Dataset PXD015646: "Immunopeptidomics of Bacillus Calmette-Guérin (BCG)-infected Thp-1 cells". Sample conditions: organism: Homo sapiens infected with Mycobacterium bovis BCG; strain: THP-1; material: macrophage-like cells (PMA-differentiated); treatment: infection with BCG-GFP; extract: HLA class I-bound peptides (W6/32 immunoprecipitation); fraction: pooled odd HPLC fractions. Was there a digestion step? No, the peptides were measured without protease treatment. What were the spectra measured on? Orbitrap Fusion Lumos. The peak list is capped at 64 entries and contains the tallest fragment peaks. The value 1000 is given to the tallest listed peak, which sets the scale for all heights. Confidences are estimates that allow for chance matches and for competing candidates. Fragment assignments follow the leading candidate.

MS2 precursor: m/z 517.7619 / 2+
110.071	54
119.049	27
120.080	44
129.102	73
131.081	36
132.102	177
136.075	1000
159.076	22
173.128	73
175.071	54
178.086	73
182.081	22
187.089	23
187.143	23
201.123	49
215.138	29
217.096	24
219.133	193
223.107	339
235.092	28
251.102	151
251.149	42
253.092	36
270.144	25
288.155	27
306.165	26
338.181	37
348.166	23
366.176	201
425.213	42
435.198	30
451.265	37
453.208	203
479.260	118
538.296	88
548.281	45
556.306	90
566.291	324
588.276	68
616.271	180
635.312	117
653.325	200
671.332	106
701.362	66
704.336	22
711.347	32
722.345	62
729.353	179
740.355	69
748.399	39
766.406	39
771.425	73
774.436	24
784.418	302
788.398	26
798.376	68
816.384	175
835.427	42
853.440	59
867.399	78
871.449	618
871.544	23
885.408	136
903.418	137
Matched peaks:
132.102  y(1)+
219.133  y(2)+
306.165  y(3)+
556.306  y(5)+
671.332  y(6)+
784.418  y(7)+
871.449  y(8)+
251.102  b(2)+
616.271  b(5)+
729.353  b(6)+
816.384  b(7)+
903.418  b(8)+
201.123  y(2)-H2O+
288.155  y(3)-H2O+
538.296  y(5)-H2O+
653.325  y(6)-H2O+
766.406  y(7)-H2O+
853.440  y(8)-H2O+
711.347  b(6)-H2O+
798.376  b(7)-H2O+
885.408  b(8)-H2O+
223.107  a(2)+
588.276  a(5)+
701.362  a(6)+
175.071  SS internal
251.149  HI internal
253.092  DH internal
338.181  HIS internal
366.176  LDH internal
425.213  HISS internal
453.208  SLDH internal
479.260  LDHI internal
110.071  imm(H)
136.075  imm(Y)
Top hit: YSLDHISSL
Chance of being right: 99%
Could also be: none found
Elemental formula: C46H71N11O16
Theoretical neutral mass: 1033.5080 Da
Mass error: +1.2 ppm
Bond coverage: 8 of 8
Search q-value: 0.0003
Protein match: Nuclear pore complex protein Nup160 (NUP160, Q12769)
Protein positions: 381-389
Measured neutral mass: 1033.509 Da
Order not shown by the fragments: none